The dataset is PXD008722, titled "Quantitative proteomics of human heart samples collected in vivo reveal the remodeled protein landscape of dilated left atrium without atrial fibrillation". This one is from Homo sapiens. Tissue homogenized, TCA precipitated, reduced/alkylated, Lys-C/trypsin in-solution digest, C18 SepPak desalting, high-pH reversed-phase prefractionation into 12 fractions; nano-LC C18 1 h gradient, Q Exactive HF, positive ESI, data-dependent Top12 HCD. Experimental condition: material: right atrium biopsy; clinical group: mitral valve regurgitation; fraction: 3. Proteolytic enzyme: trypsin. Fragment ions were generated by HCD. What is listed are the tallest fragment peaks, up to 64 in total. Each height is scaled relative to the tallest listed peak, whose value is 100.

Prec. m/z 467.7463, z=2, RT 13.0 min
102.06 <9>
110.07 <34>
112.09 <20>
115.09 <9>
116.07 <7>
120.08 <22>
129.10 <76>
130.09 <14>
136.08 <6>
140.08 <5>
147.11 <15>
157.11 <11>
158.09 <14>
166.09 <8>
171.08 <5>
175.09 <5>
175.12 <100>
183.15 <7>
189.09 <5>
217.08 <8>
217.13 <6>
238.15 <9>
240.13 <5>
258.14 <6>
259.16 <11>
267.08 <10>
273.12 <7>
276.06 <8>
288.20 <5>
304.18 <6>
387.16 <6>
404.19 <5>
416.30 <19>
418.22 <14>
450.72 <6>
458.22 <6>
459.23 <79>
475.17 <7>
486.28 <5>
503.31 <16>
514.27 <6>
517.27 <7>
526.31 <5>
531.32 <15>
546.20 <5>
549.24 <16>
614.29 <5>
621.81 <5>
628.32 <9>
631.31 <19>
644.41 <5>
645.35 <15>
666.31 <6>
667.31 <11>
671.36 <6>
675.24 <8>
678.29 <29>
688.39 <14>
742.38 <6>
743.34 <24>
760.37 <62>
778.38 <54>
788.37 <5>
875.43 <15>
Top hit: RFNINDR - confident
Modifications: none
Formula: C39H63N15O12
Intensity explained: 50%
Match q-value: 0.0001
Precursor neutral mass: 933.478 Da
Residues whose order the peaks leave open: none
Fragment assignments: Imm-R-17 112.09, Imm-F 120.08, y1-18 157.11, y1-17 158.09, y1 175.12, y2-17 273.12, b2 304.18, y3-17 387.16, y3 404.19, b3 418.22, precursor-17^2 459.23, b4-17 514.27, y4 517.27, y5-17 614.29, b5-17 628.32, y5 631.31, b5 645.35, b6-17 743.34, b6 760.37, y6 778.38